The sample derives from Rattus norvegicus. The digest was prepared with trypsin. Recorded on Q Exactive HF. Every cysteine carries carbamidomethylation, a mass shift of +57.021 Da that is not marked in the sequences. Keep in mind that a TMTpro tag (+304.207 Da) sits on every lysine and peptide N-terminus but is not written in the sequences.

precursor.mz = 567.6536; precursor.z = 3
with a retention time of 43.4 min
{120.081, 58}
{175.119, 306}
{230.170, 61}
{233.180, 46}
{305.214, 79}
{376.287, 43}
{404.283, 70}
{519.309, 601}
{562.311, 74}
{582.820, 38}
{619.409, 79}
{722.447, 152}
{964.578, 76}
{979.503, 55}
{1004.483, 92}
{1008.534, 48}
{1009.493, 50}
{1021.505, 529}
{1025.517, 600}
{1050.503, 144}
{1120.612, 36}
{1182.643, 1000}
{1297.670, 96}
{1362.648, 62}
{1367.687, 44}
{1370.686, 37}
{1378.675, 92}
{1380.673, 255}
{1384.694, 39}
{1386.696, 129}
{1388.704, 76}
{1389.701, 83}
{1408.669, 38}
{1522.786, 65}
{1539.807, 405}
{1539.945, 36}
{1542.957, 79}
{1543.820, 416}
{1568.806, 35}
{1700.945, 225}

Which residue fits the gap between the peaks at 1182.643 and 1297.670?
The gap comes to 115.027. The residue that fits is aspartate (D), residue mass 115.027.

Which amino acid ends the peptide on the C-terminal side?
Residue: arginine (R).

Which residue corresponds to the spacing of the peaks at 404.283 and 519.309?
Peak-to-peak difference 115.026; matches aspartate (D), residue mass 115.027.

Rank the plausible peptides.
VDPTFDKDR 99%

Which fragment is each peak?
120.081 (Imm-F), 175.119 (y(1)), 305.214 (whole tag), 376.287 (a(1)), 404.283 (b(1)), 519.309 (b(2)), 582.820 (y(7)-H2O^2), 722.447 (y(3)), 979.503 (b(6)), 1008.534 (internal PTFDKD), 1182.643 (y(7)), 1297.670 (y(8)), 1700.945 (precursor)

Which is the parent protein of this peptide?
Mitochondrial import inner membrane translocase subunit TIM44 (Timm44, O35094), residues 307 to 315.

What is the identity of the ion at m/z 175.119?
Identity of m/z 175.119: y(1) - the last residue (R), charge 1+.

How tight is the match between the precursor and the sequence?
The computed m/z is 567.6536; the error is therefore 0.0 ppm.

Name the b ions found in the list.
b1, b2 and b6.